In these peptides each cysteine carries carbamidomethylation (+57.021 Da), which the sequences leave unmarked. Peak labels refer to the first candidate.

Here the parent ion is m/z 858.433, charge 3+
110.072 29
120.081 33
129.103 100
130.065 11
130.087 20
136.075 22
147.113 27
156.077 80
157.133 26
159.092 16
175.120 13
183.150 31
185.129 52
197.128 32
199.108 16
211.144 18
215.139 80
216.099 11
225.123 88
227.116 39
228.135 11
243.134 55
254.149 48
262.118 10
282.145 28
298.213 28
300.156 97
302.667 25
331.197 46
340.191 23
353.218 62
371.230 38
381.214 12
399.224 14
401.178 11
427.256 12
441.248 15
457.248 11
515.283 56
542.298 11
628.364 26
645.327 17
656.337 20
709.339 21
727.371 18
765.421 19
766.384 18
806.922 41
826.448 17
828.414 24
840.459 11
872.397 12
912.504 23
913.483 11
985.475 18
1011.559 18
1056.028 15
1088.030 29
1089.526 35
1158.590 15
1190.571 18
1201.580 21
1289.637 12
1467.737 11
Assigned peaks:
156.077: y1
227.116: y2
340.191: y3
441.248: y4
542.298: y5
656.337: y6
727.371: y7
828.414: y8
1089.526: y11
1190.571: y12
1088.030: y20++
243.134: b2
300.156: b3
399.224: b4
1056.028: y20-CH4SO++
225.123: b2-H2O
282.145: b3-H2O
381.214: b4-H2O
215.139: a2
371.230: a4
157.133: int(LA-CO)
183.150: int(PI-CO)
185.129: int(LA)
197.128: int(VP)
211.144: int(PI)
216.099: int(NT)
254.149: int(GVP)
262.118: int(GGF)
457.248: int(PIVM[+15.9949])
709.339: int(PIVM[+15.9949]HD)
110.072: Imm-H
120.081: Imm-F
136.075: Imm-Y
Top candidate: ELGVPIVM[+15.9949]HDYLTGGFTANTTLAH
Estimated probability: 0.98
Modified residues: oxidation on M8
Calculated monoisotopic mass: 2572.2632 Da
Share of listed intensity explained: 59%
Cleavages seen: 13 of 23
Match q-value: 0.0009
Precursor neutral mass: 2572.277 Da
Stretches of unproven order: E1-L2, P5-L12, G14-F16

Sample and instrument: The sample was obtained from Brachypodium distachyon. Experimental condition: material: leaf; health: healthy; extract: co-immunoprecipitation eluate, in-gel trypsin digest. The peptides result from digestion with trypsin. The instrument was Q Exactive HF, and the fragmentation method was HCD.